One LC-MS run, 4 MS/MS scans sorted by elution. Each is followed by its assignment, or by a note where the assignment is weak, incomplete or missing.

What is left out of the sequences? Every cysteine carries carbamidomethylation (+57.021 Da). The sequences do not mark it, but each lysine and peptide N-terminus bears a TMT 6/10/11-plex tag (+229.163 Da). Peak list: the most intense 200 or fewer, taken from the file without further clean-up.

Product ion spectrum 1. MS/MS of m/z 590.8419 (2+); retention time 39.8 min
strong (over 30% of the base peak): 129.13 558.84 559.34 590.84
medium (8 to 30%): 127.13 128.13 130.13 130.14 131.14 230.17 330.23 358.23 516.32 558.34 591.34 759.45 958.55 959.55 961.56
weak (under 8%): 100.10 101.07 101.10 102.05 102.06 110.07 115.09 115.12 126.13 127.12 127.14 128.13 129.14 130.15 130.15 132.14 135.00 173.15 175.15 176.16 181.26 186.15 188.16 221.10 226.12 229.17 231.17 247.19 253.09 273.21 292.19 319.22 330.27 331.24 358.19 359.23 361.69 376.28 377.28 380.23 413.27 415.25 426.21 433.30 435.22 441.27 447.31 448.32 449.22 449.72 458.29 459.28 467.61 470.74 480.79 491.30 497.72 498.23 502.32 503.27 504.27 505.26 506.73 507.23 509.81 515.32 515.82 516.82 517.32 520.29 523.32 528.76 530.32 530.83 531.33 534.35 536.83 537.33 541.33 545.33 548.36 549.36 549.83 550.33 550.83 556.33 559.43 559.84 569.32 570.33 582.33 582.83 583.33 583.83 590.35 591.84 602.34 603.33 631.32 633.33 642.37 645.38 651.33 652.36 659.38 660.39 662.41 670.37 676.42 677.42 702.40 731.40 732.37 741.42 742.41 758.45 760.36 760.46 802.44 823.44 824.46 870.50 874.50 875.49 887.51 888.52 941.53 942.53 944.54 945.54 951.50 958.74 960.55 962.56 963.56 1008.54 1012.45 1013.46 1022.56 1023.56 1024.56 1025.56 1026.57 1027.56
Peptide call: QM[Oxidation]GVSGK
Conf.: 65%
Assigned peaks: 376.28 is y1, 433.30 is y2, 676.42 is y5, 358.23 is b1, 505.26 is b2, 502.32 is y3-18, 441.27 is b2-64, 330.23 is a1, 558.84 is prec-64^2, 582.33 is prec-17^2, 590.84 is prec^2, 101.07 is imm. Q, 230.17 is tag ion, 126.13 is reporter, 127.12 is reporter, 127.13 is reporter, 128.13 is reporter, 128.13 is reporter, 129.13 is reporter, 129.14 is reporter, 130.13 is reporter, 130.14 is reporter, 131.14 is reporter, 132.14 is reporter isotope, 231.17 is tag ion isotope, 331.24 is a1 isotope, 359.23 is b1 isotope, 377.28 is y1 isotope, 559.34 is prec-64^2 isotope, 559.84 is prec-64^2 2nd isotope, 582.83 is prec-17^2 isotope, 591.34 is prec^2 isotope, 591.84 is prec^2 2nd isotope
Probable co-eluting peptide: SGEQEHDPQTGK, 3+, precursor 590.97. Ions: 503.27 is b3, 631.32 is b4, 662.41 is y4, 759.45 is y5, 1012.45 is b7

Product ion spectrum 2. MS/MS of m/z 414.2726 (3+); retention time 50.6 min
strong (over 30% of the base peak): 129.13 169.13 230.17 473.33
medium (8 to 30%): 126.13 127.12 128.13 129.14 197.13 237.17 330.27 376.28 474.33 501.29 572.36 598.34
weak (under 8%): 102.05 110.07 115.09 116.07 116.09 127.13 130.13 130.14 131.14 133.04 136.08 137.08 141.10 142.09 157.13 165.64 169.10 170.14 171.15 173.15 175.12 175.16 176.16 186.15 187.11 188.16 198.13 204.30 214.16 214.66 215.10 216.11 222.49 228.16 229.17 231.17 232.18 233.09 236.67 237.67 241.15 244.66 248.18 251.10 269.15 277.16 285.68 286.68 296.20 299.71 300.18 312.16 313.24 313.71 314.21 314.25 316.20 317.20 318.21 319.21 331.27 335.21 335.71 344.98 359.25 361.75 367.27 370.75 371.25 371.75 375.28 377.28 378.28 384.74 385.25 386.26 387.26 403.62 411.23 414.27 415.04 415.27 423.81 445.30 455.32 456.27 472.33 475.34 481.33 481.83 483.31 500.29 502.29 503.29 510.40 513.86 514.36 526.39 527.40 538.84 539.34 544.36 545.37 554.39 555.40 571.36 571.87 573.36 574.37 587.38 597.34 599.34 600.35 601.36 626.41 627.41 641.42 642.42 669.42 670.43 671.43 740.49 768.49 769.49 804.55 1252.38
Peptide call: TLGLGPPK
Conf.: 35%
Assigned peaks: 376.28 is y1, 473.33 is y2, 237.17 is y2^2, 314.21 is y4^2, 740.49 is y5, 370.75 is y5^2, 671.43 is b5, 768.49 is b6, 359.25 is y1-17, 455.32 is y2-18, 483.31 is b3-18, 230.17 is tag ion, 126.13 is reporter, 127.12 is reporter, 127.13 is reporter, 128.13 is reporter, 129.13 is reporter, 129.14 is reporter, 130.13 is reporter, 130.14 is reporter, 131.14 is reporter, 231.17 is tag ion isotope, 232.18 is tag ion 2nd isotope, 237.67 is y2^2 isotope, 371.25 is y5^2 isotope, 371.75 is y5^2 2nd isotope, 377.28 is y1 isotope, 378.28 is y1 2nd isotope, 474.33 is y2 isotope, 475.34 is y2 2nd isotope, 769.49 is b6 isotope

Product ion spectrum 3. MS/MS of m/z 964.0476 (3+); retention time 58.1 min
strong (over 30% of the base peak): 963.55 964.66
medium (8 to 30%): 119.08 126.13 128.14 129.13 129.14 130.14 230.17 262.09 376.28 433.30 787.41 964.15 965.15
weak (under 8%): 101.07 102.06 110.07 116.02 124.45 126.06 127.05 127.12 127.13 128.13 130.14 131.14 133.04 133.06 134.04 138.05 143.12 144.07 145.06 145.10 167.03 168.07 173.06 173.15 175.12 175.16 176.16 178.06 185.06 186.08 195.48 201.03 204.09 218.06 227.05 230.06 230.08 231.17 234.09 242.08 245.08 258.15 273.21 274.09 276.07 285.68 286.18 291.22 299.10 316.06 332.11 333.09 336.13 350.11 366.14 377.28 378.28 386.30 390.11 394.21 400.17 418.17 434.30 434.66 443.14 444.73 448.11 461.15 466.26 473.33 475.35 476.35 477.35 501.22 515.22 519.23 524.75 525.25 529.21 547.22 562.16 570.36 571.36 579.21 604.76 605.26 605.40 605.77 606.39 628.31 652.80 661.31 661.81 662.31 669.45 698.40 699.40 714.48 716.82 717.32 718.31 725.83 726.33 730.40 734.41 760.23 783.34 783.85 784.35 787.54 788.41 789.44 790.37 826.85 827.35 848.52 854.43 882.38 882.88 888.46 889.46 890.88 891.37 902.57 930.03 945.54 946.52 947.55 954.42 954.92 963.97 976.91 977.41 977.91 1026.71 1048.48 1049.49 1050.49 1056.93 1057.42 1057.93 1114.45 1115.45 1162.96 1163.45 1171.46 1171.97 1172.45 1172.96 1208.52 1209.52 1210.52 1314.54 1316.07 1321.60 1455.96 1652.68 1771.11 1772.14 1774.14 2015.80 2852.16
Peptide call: no reliable match

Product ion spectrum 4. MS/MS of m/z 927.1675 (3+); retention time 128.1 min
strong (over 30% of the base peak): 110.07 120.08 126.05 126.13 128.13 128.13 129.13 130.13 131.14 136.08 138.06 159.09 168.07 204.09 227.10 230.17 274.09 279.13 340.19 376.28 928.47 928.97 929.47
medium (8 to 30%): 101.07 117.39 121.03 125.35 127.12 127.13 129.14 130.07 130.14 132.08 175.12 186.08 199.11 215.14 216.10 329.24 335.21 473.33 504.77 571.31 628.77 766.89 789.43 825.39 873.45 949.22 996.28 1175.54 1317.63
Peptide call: no peptide assigned

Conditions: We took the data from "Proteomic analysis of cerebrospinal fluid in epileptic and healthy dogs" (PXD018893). The sample originates from Canis lupus familiaris. Proteins were subjected to digestion with trypsin. Measurements were performed with Q Exactive Plus as the instrument.